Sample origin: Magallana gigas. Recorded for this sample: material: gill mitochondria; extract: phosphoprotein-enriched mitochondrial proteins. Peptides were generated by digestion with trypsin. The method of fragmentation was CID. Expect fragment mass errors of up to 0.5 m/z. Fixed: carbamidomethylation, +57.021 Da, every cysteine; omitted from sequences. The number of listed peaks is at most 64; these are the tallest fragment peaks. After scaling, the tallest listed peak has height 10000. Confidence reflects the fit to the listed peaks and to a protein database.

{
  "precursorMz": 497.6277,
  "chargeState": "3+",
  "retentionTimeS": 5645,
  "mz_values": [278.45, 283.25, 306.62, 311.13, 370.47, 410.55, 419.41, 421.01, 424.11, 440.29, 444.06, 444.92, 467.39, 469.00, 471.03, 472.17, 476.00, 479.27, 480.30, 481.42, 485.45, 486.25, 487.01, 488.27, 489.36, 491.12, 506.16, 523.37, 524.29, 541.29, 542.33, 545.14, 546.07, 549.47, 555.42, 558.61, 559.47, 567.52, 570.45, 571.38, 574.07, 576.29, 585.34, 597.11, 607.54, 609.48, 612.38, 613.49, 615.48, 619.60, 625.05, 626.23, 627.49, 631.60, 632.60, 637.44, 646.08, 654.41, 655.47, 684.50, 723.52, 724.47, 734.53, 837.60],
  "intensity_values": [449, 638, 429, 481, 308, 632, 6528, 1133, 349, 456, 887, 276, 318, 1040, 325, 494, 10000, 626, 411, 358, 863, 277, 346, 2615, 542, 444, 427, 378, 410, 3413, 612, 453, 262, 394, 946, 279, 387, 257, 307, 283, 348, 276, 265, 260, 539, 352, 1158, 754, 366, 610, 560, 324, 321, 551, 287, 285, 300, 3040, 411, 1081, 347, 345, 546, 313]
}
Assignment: LGQEILPQGPVALR
Estimated confidence: 90%
Calculated monoisotopic mass: 1489.8617 Da; Mass error: -0.3 ppm; Intensity explained: 51%; Order taken from the database: L1-I5, P7-Q8, P10-R14
Marked peaks:
y9(2+): 476.00
y8(2+): 419.41
b5: 541.29
b6: 654.41
y6: 612.38
b9(2+): 469.00
y5: 555.42
b5 13C: 542.33
b6 13C: 655.47
y8: 837.60